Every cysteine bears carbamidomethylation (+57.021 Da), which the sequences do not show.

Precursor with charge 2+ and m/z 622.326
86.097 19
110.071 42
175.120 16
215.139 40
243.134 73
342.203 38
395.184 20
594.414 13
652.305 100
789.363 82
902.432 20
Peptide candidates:
* EIVLHGFESGR [99%]
Modifications: none | Formula: C55H86N16O17 | Calculated monoisotopic mass: 1242.6357 Da | Explained intensity: 93% | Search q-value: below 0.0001 | Observed mass: 1242.637 Da | Stretches of unproven order: E1-I2, G6-G10
Fragment ions: immonium L/I = 86.097 | immonium H = 110.071 | y1 = 175.120 | a2 = 215.139 | b2 = 243.134 | b3 = 342.203 | y7²⁺ = 395.184 | y6 = 652.305 | y7 = 789.363

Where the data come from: Source species: Microbacterium sp. Sample conditions: strain: Viu2A. Digest: trypsin. The data come from Q Exactive HF.